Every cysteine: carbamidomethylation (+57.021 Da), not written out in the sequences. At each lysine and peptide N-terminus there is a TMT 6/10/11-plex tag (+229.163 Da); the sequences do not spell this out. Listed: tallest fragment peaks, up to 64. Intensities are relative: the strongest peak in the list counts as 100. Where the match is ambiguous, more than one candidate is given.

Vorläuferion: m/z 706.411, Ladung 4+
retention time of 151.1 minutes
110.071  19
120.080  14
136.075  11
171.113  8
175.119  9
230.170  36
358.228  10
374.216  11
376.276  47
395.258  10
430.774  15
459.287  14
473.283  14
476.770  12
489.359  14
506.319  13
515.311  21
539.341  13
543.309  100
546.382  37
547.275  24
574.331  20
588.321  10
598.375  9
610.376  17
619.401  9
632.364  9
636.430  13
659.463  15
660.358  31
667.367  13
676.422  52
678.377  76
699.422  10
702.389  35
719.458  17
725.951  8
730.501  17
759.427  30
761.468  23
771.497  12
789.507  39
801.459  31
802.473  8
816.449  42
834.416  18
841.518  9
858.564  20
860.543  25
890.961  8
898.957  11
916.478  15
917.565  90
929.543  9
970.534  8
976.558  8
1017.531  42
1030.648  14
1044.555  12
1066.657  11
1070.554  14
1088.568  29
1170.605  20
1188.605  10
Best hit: MGEIVGLDGSIAVTLAAHQAIGLK [99%]
Modified residues: only the fixed ones
Monoisotopic mass: 2821.6141 Da
Share of listed intensity explained: 35%
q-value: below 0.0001
Protein's organism: Felis catus
Stretches of unproven order: M1-G2, L7-D8, G9-S10, T14-A16, A17-H18
Peak annotations:
676.422 y11^2+
376.276 y1
816.449 b6
546.382 y3
230.170 tag ion
660.358 b4
759.427 b5
547.275 b3
761.468 y13^2+
1170.605 b10-H2O
858.564 y6
110.071 H immonium
730.501 y5
659.463 y4
489.359 y2
1044.555 b8
1066.657 y8
1188.605 b10
632.364 a4
725.951 y12^2+
802.473 y22^3+

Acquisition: Sampled organism(s): Felis catus. The sample: material: kidney medulla. Digestion enzyme: trypsin. Spectra were acquired on Orbitrap Fusion Lumos.